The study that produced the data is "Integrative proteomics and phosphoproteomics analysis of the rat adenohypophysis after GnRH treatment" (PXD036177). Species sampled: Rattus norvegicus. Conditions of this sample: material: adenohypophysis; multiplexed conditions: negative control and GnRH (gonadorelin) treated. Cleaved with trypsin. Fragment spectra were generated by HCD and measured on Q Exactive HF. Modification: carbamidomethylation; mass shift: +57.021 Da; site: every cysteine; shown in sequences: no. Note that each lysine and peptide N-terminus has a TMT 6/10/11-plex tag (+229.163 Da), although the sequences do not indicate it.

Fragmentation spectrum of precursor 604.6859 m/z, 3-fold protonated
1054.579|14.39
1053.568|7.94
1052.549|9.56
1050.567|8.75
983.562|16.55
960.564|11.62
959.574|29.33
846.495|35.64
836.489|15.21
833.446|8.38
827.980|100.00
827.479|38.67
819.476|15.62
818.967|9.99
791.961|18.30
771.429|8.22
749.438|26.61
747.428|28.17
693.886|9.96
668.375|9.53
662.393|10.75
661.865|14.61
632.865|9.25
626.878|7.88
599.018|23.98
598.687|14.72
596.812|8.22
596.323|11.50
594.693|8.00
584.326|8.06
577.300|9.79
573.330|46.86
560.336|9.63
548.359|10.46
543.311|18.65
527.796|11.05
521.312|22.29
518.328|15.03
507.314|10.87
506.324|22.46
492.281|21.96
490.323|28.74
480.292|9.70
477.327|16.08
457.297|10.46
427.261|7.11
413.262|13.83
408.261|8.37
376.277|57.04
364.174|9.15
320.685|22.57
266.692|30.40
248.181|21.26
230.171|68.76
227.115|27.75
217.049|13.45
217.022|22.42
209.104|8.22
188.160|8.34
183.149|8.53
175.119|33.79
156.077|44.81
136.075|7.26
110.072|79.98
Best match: NILHESEIDKR - 90%
Mods: only the fixed ones
Formula: C73[13C]8H136N20[15N]2O24
Theoretical neutral mass: 1811.0307 Da
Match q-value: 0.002
Measured neutral mass: 1811.036 Da
Order not fixed by the main ion series: N1-I2, L3-E5, S6-E7, I8-D9
Assignments: y1 175.119 | y2++ 266.692 | b2 457.297 | b5 836.489 | b7 1052.549 | b10++ 819.476 | p-H2O+++ 598.687 | p-NH3+++ 599.018 | imm(H) 110.072 | whole tag 230.171